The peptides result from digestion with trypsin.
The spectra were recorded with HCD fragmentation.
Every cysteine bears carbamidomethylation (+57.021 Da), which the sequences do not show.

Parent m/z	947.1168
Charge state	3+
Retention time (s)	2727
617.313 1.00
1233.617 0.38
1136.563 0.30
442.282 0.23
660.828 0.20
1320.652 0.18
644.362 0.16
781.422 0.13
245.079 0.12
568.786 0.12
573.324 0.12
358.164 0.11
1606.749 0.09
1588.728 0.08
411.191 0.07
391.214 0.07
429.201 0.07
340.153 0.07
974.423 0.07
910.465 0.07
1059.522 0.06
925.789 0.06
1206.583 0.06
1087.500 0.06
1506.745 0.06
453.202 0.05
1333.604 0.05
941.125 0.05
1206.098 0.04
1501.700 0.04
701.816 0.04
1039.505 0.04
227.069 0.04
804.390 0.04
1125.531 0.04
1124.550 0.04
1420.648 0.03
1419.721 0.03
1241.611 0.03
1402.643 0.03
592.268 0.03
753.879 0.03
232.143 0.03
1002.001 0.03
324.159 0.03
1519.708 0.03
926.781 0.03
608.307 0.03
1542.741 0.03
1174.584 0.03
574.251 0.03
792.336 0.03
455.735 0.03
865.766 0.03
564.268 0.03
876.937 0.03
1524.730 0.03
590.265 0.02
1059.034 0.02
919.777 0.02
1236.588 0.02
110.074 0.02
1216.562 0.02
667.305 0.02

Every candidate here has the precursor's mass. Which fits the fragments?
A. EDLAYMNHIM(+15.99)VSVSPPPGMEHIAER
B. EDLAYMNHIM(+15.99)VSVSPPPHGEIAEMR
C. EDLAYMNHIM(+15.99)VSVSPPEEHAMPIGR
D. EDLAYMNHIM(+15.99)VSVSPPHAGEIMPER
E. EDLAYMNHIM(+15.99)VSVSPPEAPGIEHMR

(C)

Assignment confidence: 99%
Annotated peaks: [(232.143, "y2+"), (442.282, "y4+"), (573.324, "y5+"), (644.362, "y6+"), (781.422, "y7+"), (391.214, "y7++"), (910.465, "y8+"), (455.735, "y8++"), (1039.505, "y9+"), (1136.563, "y10+"), (568.786, "y10++"), (1233.617, "y11+"), (617.313, "y11++"), (1320.652, "y12+"), (660.828, "y12++"), (1419.721, "y13+"), (1506.745, "y14+"), (753.879, "y14++"), (876.937, "y16++"), (1002.001, "y18++"), (1059.034, "y19++"), (1124.550, "y20++"), (1241.611, "y22++"), (865.766, "y23+++"), (245.079, "b2+"), (358.164, "b3+"), (429.201, "b4+"), (592.268, "b5+"), (974.423, "b8+"), (1087.500, "b9+"), (1333.604, "b11+"), (667.305, "b11++"), (1420.648, "b12+"), (1519.708, "b13+"), (1606.749, "b14+"), (608.307, "y11-H2O++"), (227.069, "b2-H2O+"), (340.153, "b3-H2O+"), (411.191, "b4-H2O+"), (574.251, "b5-H2O+"), (701.816, "b12-H2O++"), (1501.700, "b13-H2O+"), (1542.741, "b14-CH4SO+"), (1588.728, "b14-H2O+"), (564.268, "a5+"), (925.789, "parent-CH4SO+++"), (941.125, "parent-H2O+++"), (324.159, "int(PPE)"), (453.202, "int(PPEE)"), (590.265, "int(PPEEH)"), (110.074, "imm(H)")]